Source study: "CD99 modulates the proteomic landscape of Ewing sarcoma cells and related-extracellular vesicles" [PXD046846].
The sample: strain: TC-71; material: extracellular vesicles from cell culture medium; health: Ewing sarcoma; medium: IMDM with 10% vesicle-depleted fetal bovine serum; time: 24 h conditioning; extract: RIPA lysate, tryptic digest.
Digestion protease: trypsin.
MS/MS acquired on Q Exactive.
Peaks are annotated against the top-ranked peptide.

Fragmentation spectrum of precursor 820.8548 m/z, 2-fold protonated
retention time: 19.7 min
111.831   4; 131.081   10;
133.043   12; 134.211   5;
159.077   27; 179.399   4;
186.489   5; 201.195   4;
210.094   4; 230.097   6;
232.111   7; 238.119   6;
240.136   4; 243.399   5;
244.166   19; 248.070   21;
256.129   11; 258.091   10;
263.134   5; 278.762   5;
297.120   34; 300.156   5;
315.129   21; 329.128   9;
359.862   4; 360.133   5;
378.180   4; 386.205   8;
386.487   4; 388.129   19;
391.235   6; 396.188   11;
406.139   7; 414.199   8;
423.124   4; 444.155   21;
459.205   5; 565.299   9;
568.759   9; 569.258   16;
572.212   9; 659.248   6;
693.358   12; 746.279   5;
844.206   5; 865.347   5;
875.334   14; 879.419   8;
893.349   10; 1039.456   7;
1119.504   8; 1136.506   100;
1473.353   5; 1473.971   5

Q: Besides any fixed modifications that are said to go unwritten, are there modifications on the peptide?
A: Yes. To be listed: carbamidomethylation on C4 and carbamidomethylation on C7.

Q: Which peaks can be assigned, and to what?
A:
y2	244.17
y3	391.24
y5	565.30
y6	693.36
y8	879.42
y9	1039.46
y10	1136.51
y10^2	568.76
b2	159.08
b4	406.14
b4-H2O	388.13
a2	131.08
internal PC[Carbamidomethyl]-CO	230.10
internal SC[Carbamidomethyl]	248.07
internal PC[Carbamidomethyl]	258.09
internal ADQ	315.13
internal PC[Carbamidomethyl]A	329.13
internal PC[Carbamidomethyl]AD	444.16
internal PC[Carbamidomethyl]ADQ	572.21
internal PC[Carbamidomethyl]ADQS	659.25
imm. C(cam)	133.04

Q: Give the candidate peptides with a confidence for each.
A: SASC[Carbamidomethyl]VPC[Carbamidomethyl]ADQSSFPK (prob. 99%)

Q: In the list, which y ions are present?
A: y2, y3, y5, y6, y8, y9 and y10.

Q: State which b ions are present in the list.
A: b2 and b4.

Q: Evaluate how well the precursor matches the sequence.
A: From the calculated m/z, 820.8558, an error of -1.2 ppm follows.